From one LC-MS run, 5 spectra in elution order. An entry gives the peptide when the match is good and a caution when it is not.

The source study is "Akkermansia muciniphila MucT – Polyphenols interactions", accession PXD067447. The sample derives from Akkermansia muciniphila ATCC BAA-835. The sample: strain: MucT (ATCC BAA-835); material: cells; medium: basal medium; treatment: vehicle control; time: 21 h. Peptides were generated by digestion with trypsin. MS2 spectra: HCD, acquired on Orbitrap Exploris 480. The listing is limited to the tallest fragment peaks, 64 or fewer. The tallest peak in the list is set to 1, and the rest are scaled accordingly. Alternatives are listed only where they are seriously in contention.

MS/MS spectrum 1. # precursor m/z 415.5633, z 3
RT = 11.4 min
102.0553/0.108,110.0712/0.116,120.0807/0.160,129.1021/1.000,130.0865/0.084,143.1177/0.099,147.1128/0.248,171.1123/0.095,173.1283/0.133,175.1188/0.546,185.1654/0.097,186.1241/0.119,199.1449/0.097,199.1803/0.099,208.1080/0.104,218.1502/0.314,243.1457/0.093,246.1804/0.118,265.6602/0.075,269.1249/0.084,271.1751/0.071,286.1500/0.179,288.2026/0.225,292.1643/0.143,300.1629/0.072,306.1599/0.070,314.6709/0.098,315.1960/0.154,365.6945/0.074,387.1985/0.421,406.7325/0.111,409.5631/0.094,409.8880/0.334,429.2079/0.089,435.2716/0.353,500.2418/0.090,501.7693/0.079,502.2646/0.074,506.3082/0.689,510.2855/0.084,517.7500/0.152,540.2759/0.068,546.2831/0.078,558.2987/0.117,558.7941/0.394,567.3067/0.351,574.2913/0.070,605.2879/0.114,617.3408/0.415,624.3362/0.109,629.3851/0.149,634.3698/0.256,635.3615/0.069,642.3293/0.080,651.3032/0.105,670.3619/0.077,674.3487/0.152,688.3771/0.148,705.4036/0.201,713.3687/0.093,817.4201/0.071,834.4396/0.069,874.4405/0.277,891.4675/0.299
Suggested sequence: unknown

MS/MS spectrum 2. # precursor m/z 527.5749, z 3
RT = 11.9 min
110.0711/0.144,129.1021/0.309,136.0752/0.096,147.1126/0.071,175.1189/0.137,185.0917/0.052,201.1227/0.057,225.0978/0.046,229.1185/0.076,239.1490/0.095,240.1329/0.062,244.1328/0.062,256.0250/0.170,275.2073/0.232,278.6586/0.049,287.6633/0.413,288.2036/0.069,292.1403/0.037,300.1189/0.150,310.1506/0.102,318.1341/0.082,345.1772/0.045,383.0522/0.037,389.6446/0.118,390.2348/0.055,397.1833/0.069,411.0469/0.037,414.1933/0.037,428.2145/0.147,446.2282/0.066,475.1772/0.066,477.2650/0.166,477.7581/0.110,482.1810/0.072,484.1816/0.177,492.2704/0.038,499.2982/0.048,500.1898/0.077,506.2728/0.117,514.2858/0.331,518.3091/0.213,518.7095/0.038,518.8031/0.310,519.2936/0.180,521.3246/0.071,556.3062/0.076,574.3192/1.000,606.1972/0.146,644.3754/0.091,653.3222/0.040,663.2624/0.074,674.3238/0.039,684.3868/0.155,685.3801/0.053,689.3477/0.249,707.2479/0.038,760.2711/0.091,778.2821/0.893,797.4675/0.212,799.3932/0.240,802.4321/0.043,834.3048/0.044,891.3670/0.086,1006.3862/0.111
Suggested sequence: ATHSCYDIDPSDKK selected as M+1, probability 99%
Calculated mass: 1578.6984 Da
Cleavages seen: 10 of 13
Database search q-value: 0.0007
Organism: Akkermansia muciniphila
Order not shown by the fragments: A1-H3, Y6-D7
Marked peaks:
110.0711/0.144 [imm. H],129.1021/0.309 [y1-H2O],136.0752/0.096 [imm. Y],147.1126/0.071 [y1],175.1189/0.137 [unassigned],185.0917/0.052 [PS internal],201.1227/0.057 [DI-CO internal],225.0978/0.046 [HS internal],229.1185/0.076 [DI internal],239.1490/0.095 [unassigned],240.1329/0.062 [unassigned],244.1328/0.062 [unassigned],256.0250/0.170 [unassigned],275.2073/0.232 [y2],278.6586/0.049 [y5-H2O²⁺],287.6633/0.413 [y5²⁺],288.2036/0.069 [unassigned],292.1403/0.037 [b3-H2O],300.1189/0.150 [DPS internal],310.1506/0.102 [b3],318.1341/0.082 [unassigned],345.1772/0.045 [y6²⁺],383.0522/0.037 [unassigned],389.6446/0.118 [b7²⁺],390.2348/0.055 [y3],397.1833/0.069 [b4],411.0469/0.037 [unassigned],414.1933/0.037 [unassigned],428.2145/0.147 [PSDK internal],446.2282/0.066 [unassigned],475.1772/0.066 [unassigned],477.2650/0.166 [y4],477.7581/0.110 [unassigned],482.1810/0.072 [b5-H2O],484.1816/0.177 [unassigned],492.2704/0.038 [unassigned],499.2982/0.048 [unassigned],500.1898/0.077 [b5],506.2728/0.117 [unassigned],514.2858/0.331 [unassigned],518.3091/0.213 [unassigned],518.7095/0.038 [unassigned],518.8031/0.310 [unassigned],519.2936/0.180 [unassigned],521.3246/0.071 [unassigned],556.3062/0.076 [y5-H2O],574.3192/1.000 [y5],606.1972/0.146 [unassigned],644.3754/0.091 [unassigned],653.3222/0.040 [unassigned],663.2624/0.074 [unassigned],674.3238/0.039 [unassigned],684.3868/0.155 [unassigned],685.3801/0.053 [unassigned],689.3477/0.249 [y6],707.2479/0.038 [unassigned],760.2711/0.091 [b7-H2O],778.2821/0.893 [b7],797.4675/0.212 [unassigned],799.3932/0.240 [unassigned],802.4321/0.043 [y7],834.3048/0.044 [unassigned],891.3670/0.086 [b8],1006.3862/0.111 [b9]

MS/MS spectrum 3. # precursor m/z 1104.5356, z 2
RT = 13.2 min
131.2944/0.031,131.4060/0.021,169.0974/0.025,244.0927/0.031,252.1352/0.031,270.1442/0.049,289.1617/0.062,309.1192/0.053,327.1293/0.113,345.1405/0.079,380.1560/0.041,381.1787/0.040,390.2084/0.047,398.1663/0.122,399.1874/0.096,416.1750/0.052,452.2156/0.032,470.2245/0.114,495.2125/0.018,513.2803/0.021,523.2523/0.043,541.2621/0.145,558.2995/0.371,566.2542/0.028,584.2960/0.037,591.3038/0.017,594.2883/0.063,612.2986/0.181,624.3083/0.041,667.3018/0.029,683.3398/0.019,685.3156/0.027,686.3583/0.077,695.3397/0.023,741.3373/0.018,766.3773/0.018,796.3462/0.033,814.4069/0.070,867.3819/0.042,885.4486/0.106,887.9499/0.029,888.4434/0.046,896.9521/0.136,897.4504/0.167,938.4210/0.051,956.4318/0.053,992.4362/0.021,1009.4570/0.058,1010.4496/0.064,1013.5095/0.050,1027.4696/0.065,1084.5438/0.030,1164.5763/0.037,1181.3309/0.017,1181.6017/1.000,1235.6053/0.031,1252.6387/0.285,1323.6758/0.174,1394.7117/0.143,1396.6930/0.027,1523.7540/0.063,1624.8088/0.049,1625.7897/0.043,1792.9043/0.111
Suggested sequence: ENTAPATEAAAPAQAQQPATGGR, probability 99%
Calculated mass: 2207.0567 Da
Precursor error: -0.0 ppm
Cleavages seen: 16 of 22
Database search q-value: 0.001
Organism: Akkermansia muciniphila
Specificity: one end was not made by the enzyme
Order not shown by the fragments: E1-N2, P5-A6, A15-Q16, P18-A19, G21-R23
Marked peaks:
131.2944/0.031 [unassigned],131.4060/0.021 [unassigned],169.0974/0.025 [AP internal],244.0927/0.031 [b2],252.1352/0.031 [TAP-H2O internal],270.1442/0.049 [TAP internal],289.1617/0.062 [y3],309.1192/0.053 [unassigned],327.1293/0.113 [b3-H2O],345.1405/0.079 [b3],380.1560/0.041 [unassigned],381.1787/0.040 [unassigned],390.2084/0.047 [y4],398.1663/0.122 [b4-H2O],399.1874/0.096 [PATE internal],416.1750/0.052 [b4],452.2156/0.032 [unassigned],470.2245/0.114 [PATEA internal],495.2125/0.018 [unassigned],513.2803/0.021 [unassigned],523.2523/0.043 [unassigned],541.2621/0.145 [PATEAA internal],558.2995/0.371 [y6],566.2542/0.028 [b6-H2O],584.2960/0.037 [unassigned],591.3038/0.017 [y12²⁺],594.2883/0.063 [unassigned],612.2986/0.181 [unassigned],624.3083/0.041 [PAQAQQ internal],667.3018/0.029 [b7-H2O],683.3398/0.019 [unassigned],685.3156/0.027 [b7],686.3583/0.077 [y7],695.3397/0.023 [unassigned],741.3373/0.018 [unassigned],766.3773/0.018 [unassigned],796.3462/0.033 [b8-H2O],814.4069/0.070 [unassigned],867.3819/0.042 [b9-H2O],885.4486/0.106 [y9],887.9499/0.029 [y19-H2O²⁺],888.4434/0.046 [y19-NH3²⁺],896.9521/0.136 [y19²⁺],897.4504/0.167 [y19²⁺ 13C],938.4210/0.051 [b10-H2O],956.4318/0.053 [b10],992.4362/0.021 [unassigned],1009.4570/0.058 [b11-H2O],1010.4496/0.064 [b11-NH3],1013.5095/0.050 [y10],1027.4696/0.065 [b11],1084.5438/0.030 [y11],1164.5763/0.037 [y12-NH3],1181.3309/0.017 [unassigned],1181.6017/1.000 [y12],1235.6053/0.031 [y13-NH3],1252.6387/0.285 [y13],1323.6758/0.174 [y14],1394.7117/0.143 [y15],1396.6930/0.027 [unassigned],1523.7540/0.063 [y16],1624.8088/0.049 [y17],1625.7897/0.043 [unassigned],1792.9043/0.111 [y19]

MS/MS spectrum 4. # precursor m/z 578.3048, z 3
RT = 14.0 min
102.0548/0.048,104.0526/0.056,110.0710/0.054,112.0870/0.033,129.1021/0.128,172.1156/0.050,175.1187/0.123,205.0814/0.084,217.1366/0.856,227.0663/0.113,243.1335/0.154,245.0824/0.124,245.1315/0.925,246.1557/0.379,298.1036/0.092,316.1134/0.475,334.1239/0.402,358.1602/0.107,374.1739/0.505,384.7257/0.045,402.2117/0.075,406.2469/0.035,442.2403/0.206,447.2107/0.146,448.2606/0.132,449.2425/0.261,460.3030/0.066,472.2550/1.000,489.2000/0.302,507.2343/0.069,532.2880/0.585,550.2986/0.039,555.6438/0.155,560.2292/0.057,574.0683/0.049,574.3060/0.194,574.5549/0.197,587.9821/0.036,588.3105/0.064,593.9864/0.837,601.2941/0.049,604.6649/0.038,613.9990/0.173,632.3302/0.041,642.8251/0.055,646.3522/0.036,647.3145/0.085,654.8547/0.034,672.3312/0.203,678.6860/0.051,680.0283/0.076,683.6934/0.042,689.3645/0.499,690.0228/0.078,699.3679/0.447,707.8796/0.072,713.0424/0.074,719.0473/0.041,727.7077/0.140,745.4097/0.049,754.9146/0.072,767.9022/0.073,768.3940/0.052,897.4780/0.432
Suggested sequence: no confident match

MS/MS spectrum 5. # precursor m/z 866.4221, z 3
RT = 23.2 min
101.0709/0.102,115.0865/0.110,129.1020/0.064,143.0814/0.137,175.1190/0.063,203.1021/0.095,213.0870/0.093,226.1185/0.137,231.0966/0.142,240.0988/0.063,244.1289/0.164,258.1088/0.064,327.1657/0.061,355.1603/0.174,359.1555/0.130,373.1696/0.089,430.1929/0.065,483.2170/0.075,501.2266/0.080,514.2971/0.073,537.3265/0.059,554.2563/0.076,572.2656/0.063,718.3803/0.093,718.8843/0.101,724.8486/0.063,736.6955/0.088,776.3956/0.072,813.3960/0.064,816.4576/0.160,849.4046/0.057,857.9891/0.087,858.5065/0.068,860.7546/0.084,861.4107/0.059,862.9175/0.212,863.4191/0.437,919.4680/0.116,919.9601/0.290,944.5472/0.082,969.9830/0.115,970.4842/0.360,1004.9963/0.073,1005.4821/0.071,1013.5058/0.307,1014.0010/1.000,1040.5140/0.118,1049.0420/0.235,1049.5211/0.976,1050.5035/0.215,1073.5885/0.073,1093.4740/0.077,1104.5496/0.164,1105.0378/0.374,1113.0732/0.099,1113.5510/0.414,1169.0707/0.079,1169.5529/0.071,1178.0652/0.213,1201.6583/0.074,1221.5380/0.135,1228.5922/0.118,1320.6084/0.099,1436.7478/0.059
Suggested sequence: AATEQASTIC(+71.04)DYAQEKGEVIRDK, probability 75% or other, probability 25%
Marked peaks:
101.0709/0.102 [imm. Q],115.0865/0.110 [a2],129.1020/0.064 [y1-H2O],143.0814/0.137 [b2],175.1190/0.063 [unassigned],203.1021/0.095 [unassigned],213.0870/0.093 [unassigned],226.1185/0.137 [b3-H2O],231.0966/0.142 [unassigned],240.0988/0.063 [unassigned],244.1289/0.164 [b3],258.1088/0.064 [unassigned],327.1657/0.061 [unassigned],355.1603/0.174 [b4-H2O],359.1555/0.130 [TEQ internal],373.1696/0.089 [b4],430.1929/0.065 [ATEQ internal],483.2170/0.075 [b5-H2O],501.2266/0.080 [b5],514.2971/0.073 [y4-NH3],537.3265/0.059 [unassigned],554.2563/0.076 [b6-H2O],572.2656/0.063 [b6],718.3803/0.093 [y12²⁺],718.8843/0.101 [y12²⁺ 13C],724.8486/0.063 [unassigned],736.6955/0.088 [unassigned],776.3956/0.072 [unassigned],813.3960/0.064 [unassigned],816.4576/0.160 [y7],849.4046/0.057 [unassigned],857.9891/0.087 [unassigned],858.5065/0.068 [unassigned],860.7546/0.084 [p-NH3³⁺],861.4107/0.059 [unassigned],862.9175/0.212 [y14²⁺],863.4191/0.437 [y14²⁺ 13C],919.4680/0.116 [y15²⁺],919.9601/0.290 [unassigned],944.5472/0.082 [y8],969.9830/0.115 [y16²⁺],970.4842/0.360 [unassigned],1004.9963/0.073 [y17-NH3²⁺],1005.4821/0.071 [unassigned],1013.5058/0.307 [y17²⁺],1014.0010/1.000 [unassigned],1040.5140/0.118 [y18-NH3²⁺],1049.0420/0.235 [unassigned],1049.5211/0.976 [unassigned],1050.5035/0.215 [unassigned],1073.5885/0.073 [y9],1093.4740/0.077 [unassigned],1104.5496/0.164 [y19-NH3²⁺],1105.0378/0.374 [unassigned],1113.0732/0.099 [unassigned],1113.5510/0.414 [unassigned],1169.0707/0.079 [y20-NH3²⁺],1169.5529/0.071 [unassigned],1178.0652/0.213 [unassigned],1201.6583/0.074 [y10],1221.5380/0.135 [unassigned],1228.5922/0.118 [unassigned],1320.6084/0.099 [unassigned],1436.7478/0.059 [unassigned]